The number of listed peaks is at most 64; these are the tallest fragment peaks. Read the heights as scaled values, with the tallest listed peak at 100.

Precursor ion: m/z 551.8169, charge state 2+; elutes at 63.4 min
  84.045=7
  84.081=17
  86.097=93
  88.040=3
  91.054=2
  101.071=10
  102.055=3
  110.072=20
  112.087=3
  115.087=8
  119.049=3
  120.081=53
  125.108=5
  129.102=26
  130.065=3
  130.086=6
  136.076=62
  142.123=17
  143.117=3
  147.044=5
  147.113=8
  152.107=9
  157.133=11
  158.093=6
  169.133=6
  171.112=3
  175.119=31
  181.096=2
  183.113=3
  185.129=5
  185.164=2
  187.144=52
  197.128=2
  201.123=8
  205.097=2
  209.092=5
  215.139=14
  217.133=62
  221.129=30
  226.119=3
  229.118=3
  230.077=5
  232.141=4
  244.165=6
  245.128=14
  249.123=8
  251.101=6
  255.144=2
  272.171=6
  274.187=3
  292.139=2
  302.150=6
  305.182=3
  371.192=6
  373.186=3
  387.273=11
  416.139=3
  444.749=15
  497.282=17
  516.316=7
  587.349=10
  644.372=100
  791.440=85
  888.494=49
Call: LTPFGAELVR
ID confidence: 99%
Close rivals: none close
Calculated monoisotopic mass: 1101.6182 Da | Explained intensity: 65% | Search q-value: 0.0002 | Protein match: ModE family transcriptional regulator (HYPDE_24828, N0B9A7)
Assigned peaks:
ion	m/z
y6	644.372
imm. L/I	86.097
y7	791.440
int. PF-CO	217.133
imm. F	120.081
a2	187.144
y8	888.494
y1	175.119
y8^2+	444.749
b2	215.139
int. PF	245.128
y3	387.273
y5	587.349
imm. E-H2O	84.045
y4	516.316
y1-NH3	158.093
int. PFG	302.150
int. GAEL	371.192
imm. R-NH3	112.087
imm. E	102.055
y2	274.187
int. PFGA	373.186
int. FG	205.097
b2-H2O	197.128

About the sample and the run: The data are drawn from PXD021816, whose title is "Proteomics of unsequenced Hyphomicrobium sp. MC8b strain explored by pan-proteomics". The analysed material came from Hyphomicrobium sp. MC8b. Experimental condition: strain: MC8b; material: cells; medium: mineral minimal medium; time: exponential phase; genome: PRJEB40967. Protein cleavage by trypsin. Acquired on Q Exactive HF.